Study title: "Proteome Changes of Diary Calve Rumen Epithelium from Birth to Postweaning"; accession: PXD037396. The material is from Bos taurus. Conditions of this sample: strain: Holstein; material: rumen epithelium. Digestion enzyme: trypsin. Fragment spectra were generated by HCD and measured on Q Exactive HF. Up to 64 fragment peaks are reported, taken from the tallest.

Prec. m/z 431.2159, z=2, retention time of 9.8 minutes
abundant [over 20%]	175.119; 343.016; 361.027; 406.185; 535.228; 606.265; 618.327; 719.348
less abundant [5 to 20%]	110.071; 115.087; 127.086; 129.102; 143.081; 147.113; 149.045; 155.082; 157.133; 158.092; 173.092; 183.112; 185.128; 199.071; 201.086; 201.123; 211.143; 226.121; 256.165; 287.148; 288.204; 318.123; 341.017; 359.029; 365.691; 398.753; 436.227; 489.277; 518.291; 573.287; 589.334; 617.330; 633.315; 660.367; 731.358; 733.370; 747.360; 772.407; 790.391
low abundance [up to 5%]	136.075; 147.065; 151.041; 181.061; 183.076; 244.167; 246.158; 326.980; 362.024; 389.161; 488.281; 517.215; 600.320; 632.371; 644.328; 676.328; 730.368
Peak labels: y1 = 175.119, y3 = 406.185, y4 = 535.228, y5 = 606.265, y6 = 719.348, y7 = 790.391, b2 = 143.081, b3 = 256.165, y1-NH3 = 158.092, y2-NH3 = 318.123, y3-NH3 = 389.161, y4-H2O = 517.215, a2 = 115.087
Proposed sequence: AALAEAC(+57.02)R
Posterior probability: 99%
PTMs: carbamidomethylation on C7 | Formula: C34H60N12O12S | Calculated monoisotopic mass: 860.4174 Da | Precursor mass error: -0.2 ppm | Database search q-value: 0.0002 | From protein: Tripeptidyl-peptidase 2 (TPP2, A5PK39) | Position in protein: 144-151